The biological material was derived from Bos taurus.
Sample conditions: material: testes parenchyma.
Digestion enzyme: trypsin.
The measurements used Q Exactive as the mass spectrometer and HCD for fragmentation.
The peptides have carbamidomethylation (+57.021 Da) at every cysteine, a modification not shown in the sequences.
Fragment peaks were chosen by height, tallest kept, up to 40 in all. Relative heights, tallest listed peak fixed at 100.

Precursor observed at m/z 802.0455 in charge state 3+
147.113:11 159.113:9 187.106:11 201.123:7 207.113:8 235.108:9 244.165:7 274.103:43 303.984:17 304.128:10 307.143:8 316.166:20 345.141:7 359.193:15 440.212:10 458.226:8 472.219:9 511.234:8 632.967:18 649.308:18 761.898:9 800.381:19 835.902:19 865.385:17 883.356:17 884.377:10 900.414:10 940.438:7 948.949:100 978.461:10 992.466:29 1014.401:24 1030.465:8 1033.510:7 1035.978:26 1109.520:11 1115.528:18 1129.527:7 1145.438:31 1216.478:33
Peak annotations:
159.113: a2
187.106: b2
207.113: int SF-CO
235.108: int SF
316.166: b3-H2O
649.308: y5
800.381: y14²⁺
835.902: y15²⁺
865.385: y7
900.414: y16²⁺
940.438: y17-NH3²⁺
948.949: y17²⁺
978.461: y8
992.466: y18²⁺
1035.978: y19²⁺
1109.520: y20²⁺
1115.528: y9
Putative IDs:
1. VSFSSPEAGEGQIHLTDSCVQR | firm, 99%
Chemical formula: C100H158N30O37S; Calculated mass: 2403.1125 Da; Share of listed intensity explained: 51%; Bond coverage: 11 of 21; From protein: Iron-sulfur cluster assembly 2 homolog, mitochondrial (ISCA2, Q2TBG7); Position in protein: 36-57; Protein's organism: Bos taurus; Measured neutral mass: 2403.115 Da; Cleavage: one end was not made by the enzyme; Order taken from the database: V1-S2, G9-I13, T16-D17, S18-R22